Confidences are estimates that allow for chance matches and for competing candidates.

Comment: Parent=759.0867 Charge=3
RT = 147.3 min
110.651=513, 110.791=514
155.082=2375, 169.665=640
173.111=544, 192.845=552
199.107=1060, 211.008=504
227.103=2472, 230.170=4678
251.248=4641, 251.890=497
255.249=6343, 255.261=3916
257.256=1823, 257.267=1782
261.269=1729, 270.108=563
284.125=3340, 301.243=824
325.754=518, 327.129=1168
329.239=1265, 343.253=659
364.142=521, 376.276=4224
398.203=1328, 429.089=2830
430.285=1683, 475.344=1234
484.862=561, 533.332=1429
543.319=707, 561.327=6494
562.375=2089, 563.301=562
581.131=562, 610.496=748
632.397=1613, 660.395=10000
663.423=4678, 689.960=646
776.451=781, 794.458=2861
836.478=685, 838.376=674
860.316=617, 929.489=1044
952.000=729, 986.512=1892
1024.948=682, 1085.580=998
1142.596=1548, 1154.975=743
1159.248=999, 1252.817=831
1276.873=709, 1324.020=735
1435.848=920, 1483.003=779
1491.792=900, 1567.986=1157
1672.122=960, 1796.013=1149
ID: (tmt)-VTMVPGDGVGPELMTSVK(tmt)
Assignment confidence: confident
Modified residues: a TMT 6/10/11-plex tag on the N-terminus and a TMT 6/10/11-plex tag on K18 | Theoretical neutral mass: 2274.2369 Da | Bonds covered: 13 of 17 | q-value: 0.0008 | Precursor neutral mass: 2274.238 Da
Identified fragments:
155.082 PG internal
199.107 PE-CO internal
227.103 PE internal
230.170 tag ion
270.108 PGD internal
284.125 GPE internal
301.243 a1
327.129 PGDG internal
329.239 b1
376.276 y1
430.285 b2
475.344 y2
533.332 a3
543.319 b3-H2O
561.327 b3
562.375 y3
632.397 a4
660.395 b4
663.423 y4
776.451 y5-H2O
794.458 y5
929.489 b7
986.512 b8
1085.580 b9
1142.596 b10

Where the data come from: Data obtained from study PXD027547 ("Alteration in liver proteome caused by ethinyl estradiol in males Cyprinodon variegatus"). Source organism: Cyprinodon variegatus. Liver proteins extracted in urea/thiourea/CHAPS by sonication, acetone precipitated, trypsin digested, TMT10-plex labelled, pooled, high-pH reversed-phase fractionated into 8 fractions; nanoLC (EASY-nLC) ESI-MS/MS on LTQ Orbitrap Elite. Recorded for this sample: run type: fraction series; material: liver; sex: male; TMT mix: 5 ethinyl estradiol 100 ng/L pools and 5 solvent control (DMSO) pools; time: 7 days exposure. Protease: trypsin. Acquisition was done on LTQ Orbitrap Elite.